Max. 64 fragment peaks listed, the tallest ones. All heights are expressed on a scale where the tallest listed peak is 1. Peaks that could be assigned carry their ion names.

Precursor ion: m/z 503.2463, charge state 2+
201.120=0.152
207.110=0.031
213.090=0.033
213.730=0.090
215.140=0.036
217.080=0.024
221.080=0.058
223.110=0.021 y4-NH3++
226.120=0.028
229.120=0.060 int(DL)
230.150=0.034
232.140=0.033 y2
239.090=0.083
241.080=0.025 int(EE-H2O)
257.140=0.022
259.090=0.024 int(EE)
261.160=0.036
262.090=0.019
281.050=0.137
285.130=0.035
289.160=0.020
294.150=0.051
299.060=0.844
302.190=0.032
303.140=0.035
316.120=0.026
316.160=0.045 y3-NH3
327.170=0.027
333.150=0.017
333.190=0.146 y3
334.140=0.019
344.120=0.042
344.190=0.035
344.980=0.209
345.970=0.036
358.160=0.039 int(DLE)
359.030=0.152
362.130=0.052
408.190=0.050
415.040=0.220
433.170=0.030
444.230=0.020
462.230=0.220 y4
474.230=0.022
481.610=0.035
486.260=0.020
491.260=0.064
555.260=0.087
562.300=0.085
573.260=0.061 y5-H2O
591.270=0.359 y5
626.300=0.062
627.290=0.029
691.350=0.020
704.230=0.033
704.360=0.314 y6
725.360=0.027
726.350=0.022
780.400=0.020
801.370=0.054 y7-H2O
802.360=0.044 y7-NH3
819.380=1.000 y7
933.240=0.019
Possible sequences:
#1 SVDLEETGR (prob. 99%)
Modified residues: none
Formula: C40H68N12O18
Precursor error: +0.6 ppm
Bond coverage: 6 of 8
Specificity: one end was not made by the enzyme
Order not shown by the fragments: S1-V2, G8-R9

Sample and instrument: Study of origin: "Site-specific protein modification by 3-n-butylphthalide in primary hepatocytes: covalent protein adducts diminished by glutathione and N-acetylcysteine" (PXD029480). The analysed material came from Rattus norvegicus. The protein sample was treated with trypsin for digestion. Recorded on Q Exactive HF-X.